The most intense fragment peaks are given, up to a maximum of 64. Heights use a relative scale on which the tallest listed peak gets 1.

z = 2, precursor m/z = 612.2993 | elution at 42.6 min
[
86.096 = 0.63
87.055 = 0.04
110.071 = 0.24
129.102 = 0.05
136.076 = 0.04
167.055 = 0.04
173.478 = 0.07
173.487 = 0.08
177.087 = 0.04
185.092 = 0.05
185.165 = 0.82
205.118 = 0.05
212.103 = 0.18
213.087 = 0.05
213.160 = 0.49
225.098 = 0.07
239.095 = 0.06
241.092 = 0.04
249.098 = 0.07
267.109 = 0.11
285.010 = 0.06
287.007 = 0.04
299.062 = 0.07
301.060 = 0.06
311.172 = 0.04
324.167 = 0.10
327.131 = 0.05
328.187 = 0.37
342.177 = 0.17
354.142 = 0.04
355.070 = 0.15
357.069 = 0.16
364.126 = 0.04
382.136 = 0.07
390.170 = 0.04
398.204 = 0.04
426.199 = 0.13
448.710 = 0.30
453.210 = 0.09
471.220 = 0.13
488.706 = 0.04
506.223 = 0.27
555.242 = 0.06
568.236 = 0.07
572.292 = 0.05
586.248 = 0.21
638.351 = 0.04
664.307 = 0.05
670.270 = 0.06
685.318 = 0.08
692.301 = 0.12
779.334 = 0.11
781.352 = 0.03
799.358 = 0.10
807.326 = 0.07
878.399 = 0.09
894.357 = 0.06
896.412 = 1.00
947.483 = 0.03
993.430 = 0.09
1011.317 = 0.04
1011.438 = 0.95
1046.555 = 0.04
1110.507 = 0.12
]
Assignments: y2 (205.118), y3 (342.177), y4 (471.220), y5 (586.248), y6 (685.318), y7 (799.358), y8 (896.412), y8++ (448.710), y9 (1011.438), y9++ (506.223), y10 (1110.507), b2 (213.160), b3 (328.187), b6 (638.351), y3-H2O (324.167), y4-H2O (453.210), y5-H2O (568.236), y7-H2O (781.352), y8-H2O (878.399), y9-H2O (993.430), a2 (185.165), internal DP-CO (185.092), internal PN (212.103), internal DP (213.087), internal HS (225.098), internal EH-H2O (249.098), internal EH (267.109), internal PNV (311.172), internal DPN (327.131), internal EHS (354.142), internal DEH-H2O (364.126), internal DEH (382.136), internal VDPN (426.199), internal PNVDE (555.242), internal PNVDEH (692.301), immonium L/I (86.096), immonium N (87.055), immonium H (110.071)
Peptide candidates: {"IVDPNVDEHSV": "99%"}
Calculated monoisotopic mass: 1222.5830 Da
Error: +0.9 ppm
Order taken from the database: S10-V11

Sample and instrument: The biological source of the sample is Homo sapiens. Sample conditions: run type: fraction series; strain: SK-N-MC expressing HLA-A*02:01; material: cells; health: Ewing sarcoma; treatment: interferon gamma; dose: 100 IU/mL; time: 24 h; extract: HLA class I peptides (bb7.2 immunoprecipitation); fraction: 3. The peptides under study were measured in the absence of a protease digestion step. MS/MS on Orbitrap Fusion, fragmentation by HCD.